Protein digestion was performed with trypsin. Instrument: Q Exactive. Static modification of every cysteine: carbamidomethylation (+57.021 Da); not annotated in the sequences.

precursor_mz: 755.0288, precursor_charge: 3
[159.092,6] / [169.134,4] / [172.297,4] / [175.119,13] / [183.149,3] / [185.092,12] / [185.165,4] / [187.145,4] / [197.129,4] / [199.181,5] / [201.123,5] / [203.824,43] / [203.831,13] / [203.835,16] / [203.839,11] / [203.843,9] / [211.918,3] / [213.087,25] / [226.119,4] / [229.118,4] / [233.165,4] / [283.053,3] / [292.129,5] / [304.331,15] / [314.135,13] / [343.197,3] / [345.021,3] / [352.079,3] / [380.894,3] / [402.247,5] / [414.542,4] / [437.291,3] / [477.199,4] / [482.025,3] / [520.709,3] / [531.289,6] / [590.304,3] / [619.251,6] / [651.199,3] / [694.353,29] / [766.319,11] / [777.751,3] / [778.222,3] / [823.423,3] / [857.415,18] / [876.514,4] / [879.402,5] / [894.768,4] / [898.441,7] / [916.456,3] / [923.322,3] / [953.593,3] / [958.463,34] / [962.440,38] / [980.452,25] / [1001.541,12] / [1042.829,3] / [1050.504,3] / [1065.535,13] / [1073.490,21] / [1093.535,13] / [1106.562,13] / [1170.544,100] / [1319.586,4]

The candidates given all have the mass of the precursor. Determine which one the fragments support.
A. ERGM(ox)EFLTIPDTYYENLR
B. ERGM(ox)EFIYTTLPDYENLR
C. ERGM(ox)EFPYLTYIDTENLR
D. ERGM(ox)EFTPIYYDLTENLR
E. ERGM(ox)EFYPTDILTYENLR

Choose A, ERGM(ox)EFLTIPDTYYENLR. A count of matched b and y ions gives 13 for A, 7 for B, 5 for C, 5 for D and 6 for E.

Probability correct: 99%
Peak assignments: 175.119 = y1, 402.247 = y3, 531.289 = y4, 694.353 = y5, 857.415 = y6, 958.463 = y7, 1073.490 = y8, 1170.544 = y9, 619.251 = b5, 766.319 = b6, 879.402 = b7, 980.452 = b8, 1093.535 = b9, 916.456 = b8-CH4SO, 962.440 = b8-H2O, 1065.535 = a9, 185.092 = int. PD-CO, 213.087 = int. PD, 314.135 = int. PDT, 477.199 = int. PDTY